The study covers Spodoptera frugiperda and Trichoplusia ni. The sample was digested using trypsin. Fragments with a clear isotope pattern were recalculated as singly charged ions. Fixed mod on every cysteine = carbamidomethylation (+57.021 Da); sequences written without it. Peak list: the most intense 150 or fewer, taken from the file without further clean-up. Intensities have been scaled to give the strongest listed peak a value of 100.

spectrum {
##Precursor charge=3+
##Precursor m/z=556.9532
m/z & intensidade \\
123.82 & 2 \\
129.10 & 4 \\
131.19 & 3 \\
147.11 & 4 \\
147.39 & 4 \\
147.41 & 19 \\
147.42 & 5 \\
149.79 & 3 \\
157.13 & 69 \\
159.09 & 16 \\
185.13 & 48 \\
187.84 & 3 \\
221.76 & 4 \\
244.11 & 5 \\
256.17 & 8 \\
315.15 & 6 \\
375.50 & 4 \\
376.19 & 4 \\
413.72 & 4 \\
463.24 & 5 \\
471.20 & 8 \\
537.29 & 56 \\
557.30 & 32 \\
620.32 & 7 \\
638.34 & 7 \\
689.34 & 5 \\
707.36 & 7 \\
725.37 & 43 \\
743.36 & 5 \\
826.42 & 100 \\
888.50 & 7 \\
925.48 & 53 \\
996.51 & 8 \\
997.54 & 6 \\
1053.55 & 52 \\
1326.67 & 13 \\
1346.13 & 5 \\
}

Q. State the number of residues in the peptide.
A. It has 17 residues.

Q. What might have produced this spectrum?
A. ALASSWGAVTSTPHAGR
Estimated confidence: confident

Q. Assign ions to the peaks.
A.
ion	m/z
a2	157.13
imm W	159.09
b2	185.13
b3	256.17
internal WGA	315.15
y8²⁺	413.72
y9²⁺	463.24
y5	537.29
y12²⁺	620.32
y6	638.34
y14²⁺	707.36
y7	725.37
y8	826.42
y9	925.48
y10	996.51
y11	1053.55
y13	1326.67

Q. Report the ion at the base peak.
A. m/z 826.42 represents y8, namely the last 8 residues (TSTPHAGR), charge 1+.

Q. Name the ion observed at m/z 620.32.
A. The peak at m/z 620.32 is assigned to y12²⁺, which represents the last 12 residues (WGAVTSTPHAGR), charge 2+.